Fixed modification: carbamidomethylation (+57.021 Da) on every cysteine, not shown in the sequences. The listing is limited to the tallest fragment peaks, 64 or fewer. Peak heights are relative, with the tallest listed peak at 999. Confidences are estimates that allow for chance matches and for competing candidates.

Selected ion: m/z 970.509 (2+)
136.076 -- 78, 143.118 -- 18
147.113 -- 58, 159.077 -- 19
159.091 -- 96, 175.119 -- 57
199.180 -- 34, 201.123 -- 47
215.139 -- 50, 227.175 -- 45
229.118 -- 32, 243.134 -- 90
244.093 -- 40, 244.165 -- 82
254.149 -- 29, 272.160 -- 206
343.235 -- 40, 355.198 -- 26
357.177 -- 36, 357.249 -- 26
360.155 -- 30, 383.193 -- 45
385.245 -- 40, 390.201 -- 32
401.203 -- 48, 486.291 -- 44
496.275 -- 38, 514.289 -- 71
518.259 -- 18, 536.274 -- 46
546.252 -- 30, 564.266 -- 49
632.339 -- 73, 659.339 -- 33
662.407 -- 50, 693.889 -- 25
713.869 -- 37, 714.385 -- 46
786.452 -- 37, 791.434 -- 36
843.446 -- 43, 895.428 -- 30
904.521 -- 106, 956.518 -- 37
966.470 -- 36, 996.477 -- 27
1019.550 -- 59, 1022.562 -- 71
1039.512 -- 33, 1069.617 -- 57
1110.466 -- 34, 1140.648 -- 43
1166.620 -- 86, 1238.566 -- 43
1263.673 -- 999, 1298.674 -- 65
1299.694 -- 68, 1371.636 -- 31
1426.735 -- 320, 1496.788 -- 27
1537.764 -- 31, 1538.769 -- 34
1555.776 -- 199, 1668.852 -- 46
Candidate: TGIIEYPFDLENIIFR
Assignment confidence: 99%
Modifications: none; Theoretical neutral mass: 1939.0091 Da; Observed mass: 1939.003 Da
Labelled peaks:
136.076 -- 78 imm Y, 143.118 -- 18 ?
147.113 -- 58 ?, 159.077 -- 19 b2
159.091 -- 96 ?, 175.119 -- 57 y1
199.180 -- 34 internal II-CO, 201.123 -- 47 internal DL-CO
215.139 -- 50 internal IE-CO, 227.175 -- 45 internal II
229.118 -- 32 internal DL, 243.134 -- 90 internal IE
244.093 -- 40 internal EN, 244.165 -- 82 a3
254.149 -- 29 b3-H2O, 272.160 -- 206 b3
343.235 -- 40 ?, 355.198 -- 26 ?
357.177 -- 36 internal LEN, 357.249 -- 26 a4
360.155 -- 30 internal PFD, 383.193 -- 45 ?
385.245 -- 40 b4, 390.201 -- 32 ?
401.203 -- 48 ?, 486.291 -- 44 a5
496.275 -- 38 b5-H2O, 514.289 -- 71 b5
518.259 -- 18 ?, 536.274 -- 46 ?
546.252 -- 30 ?, 564.266 -- 49 ?
632.339 -- 73 y10(2+), 659.339 -- 33 b6-H2O
662.407 -- 50 ?, 693.889 -- 25 ?
713.869 -- 37 y11(2+), 714.385 -- 46 ?
786.452 -- 37 ?, 791.434 -- 36 y6
843.446 -- 43 ?, 895.428 -- 30 ?
904.521 -- 106 y7, 956.518 -- 37 ?
966.470 -- 36 ?, 996.477 -- 27 ?
1019.550 -- 59 y8, 1022.562 -- 71 ?
1039.512 -- 33 ?, 1069.617 -- 57 ?
1110.466 -- 34 ?, 1140.648 -- 43 ?
1166.620 -- 86 y9, 1238.566 -- 43 ?
1263.673 -- 999 y10, 1298.674 -- 65 ?
1299.694 -- 68 ?, 1371.636 -- 31 ?
1426.735 -- 320 y11, 1496.788 -- 27 ?
1537.764 -- 31 y12-H2O, 1538.769 -- 34 y12-H2O 13C
1555.776 -- 199 y12, 1668.852 -- 46 y13

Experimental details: Sample: Homo sapiens. The sample: material: lung tissue; clinical group: lung adenocarcinoma tumor; method: nanoLC-MS/MS, Q Exactive Plus, data-dependent, label-free. Ion dissociation was performed by HCD.